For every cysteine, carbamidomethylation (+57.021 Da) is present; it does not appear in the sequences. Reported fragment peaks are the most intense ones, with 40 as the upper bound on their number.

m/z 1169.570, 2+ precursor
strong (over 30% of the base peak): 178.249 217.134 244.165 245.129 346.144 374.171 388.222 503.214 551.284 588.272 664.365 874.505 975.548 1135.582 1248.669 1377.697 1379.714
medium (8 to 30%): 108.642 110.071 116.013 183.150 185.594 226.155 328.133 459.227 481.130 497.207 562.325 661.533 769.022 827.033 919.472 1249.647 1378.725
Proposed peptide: (+26.02)-AFEEPTM(+15.99)LELCTPIIYGSPK
Probability: 85%
Theoretical neutral mass: 2337.1273 Da | Precursor neutral mass: 2337.125 Da | Order taken from the database: A1-F2, P5-L8, P13-I14, G17-S18, P19-K20
Interpreted peaks:
| m/z | ion |
|---|---|
| 244.165 | y2 |
| 388.222 | y4 |
| 551.284 | y5 |
| 664.365 | y6 |
| 874.505 | y8 |
| 975.548 | y9 |
| 1135.582 | y10 |
| 1248.669 | y11 |
| 1377.697 | y12 |
| 245.129 | b2 |
| 374.171 | b3 |
| 503.214 | b4 |
| 226.155 | y2-H2O |
| 217.134 | a2 |
| 328.133 | int PTM(+15.99)-H2O |
| 346.144 | int PTM(+15.99) |
| 459.227 | int PTM(+15.99)L |
| 588.272 | int PTM(+15.99)LE |

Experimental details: Sampled organism(s): Prevotella intermedia ATCC 25611 = DSM 20706. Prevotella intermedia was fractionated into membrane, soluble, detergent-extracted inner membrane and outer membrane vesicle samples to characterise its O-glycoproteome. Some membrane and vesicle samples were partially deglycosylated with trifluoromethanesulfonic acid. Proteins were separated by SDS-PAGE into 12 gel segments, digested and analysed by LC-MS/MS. Experimental condition: strain: ATCC 25611. The digest was prepared with trypsin. Instrument of acquisition: Orbitrap Fusion Lumos.